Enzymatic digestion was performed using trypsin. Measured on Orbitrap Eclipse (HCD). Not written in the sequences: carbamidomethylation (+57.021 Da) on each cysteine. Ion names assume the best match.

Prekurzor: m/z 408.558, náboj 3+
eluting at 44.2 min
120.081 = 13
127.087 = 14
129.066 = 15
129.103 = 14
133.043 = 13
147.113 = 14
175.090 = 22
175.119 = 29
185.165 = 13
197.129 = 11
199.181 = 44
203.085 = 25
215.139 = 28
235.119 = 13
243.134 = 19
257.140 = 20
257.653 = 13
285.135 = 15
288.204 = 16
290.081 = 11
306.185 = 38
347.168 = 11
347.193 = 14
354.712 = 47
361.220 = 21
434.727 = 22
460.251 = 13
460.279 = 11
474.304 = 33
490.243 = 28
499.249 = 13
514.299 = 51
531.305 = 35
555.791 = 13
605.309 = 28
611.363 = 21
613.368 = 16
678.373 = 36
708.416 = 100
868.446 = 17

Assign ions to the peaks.
175.119	y1+
361.220	y3+
474.304	y4+
611.363	y5+
306.185	y5++
708.416	y6+
354.712	y6++
868.446	y7+
434.727	y7++
499.249	y8++
555.791	y9++
490.243	y8-H2O++
199.181	a2+
215.139	internal LE-CO
235.119	internal PH
243.134	internal LE
290.081	internal EC
133.043	imm(C(cam))

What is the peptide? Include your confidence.
* LLECPHLSVR (99%)

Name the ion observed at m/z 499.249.
The ion observed at m/z 499.249 is y8++. It represents the last 8 residues (ECPHLSVR), charge 2+.

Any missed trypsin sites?
None were missed.

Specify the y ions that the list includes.
y1, y3, y4, y5, y6, y7, y8 and y9.

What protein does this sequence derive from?
Importin-4 isoform X1 (Ipo4, A0A9J7HGI5), residues 705 to 714 (not unique: other genes encoding it, 1).